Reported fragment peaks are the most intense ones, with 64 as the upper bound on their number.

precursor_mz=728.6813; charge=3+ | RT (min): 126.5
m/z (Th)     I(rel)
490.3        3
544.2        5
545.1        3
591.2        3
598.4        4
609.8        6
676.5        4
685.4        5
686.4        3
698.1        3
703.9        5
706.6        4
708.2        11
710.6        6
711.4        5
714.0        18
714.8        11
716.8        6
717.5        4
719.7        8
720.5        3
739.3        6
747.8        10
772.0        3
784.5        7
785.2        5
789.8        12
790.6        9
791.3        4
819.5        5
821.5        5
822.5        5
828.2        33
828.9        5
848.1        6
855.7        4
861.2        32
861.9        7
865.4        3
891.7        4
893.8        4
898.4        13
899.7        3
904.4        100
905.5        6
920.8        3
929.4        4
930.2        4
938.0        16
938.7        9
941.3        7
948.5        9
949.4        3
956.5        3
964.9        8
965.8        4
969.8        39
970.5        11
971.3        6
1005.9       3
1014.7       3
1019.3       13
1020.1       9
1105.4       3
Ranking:
- (+43.01)-HTVDNEPLSSLEDLTDEVK | high, 85%
Modifications: carbamylation on the N-terminus
Elemental formula: C91H146N24O38
Monoisotopic mass: 2183.0230 Da
Matched intensity: 12%
Bonds covered: 6 of 18
From protein: Iron-sulfur cluster assembly protein SufD (sufD, O32165)
Organism: Bacillus subtilis
Explained peaks: 490.3 is y4, 591.2 is y5, 819.5 is y7, 948.5 is y8, 739.3 is b6, 969.8 is b17^2

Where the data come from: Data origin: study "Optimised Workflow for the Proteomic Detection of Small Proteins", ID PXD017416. Organism(s): Bacillus subtilis subsp. subtilis str. 168. Recorded for this sample: strain: 168 trp+; material: cells; extract: Lys-C digest; method: LTQ Orbitrap Elite, CID. Fragmentation | CID. MS2 resolution: low (0.5 m/z tolerance).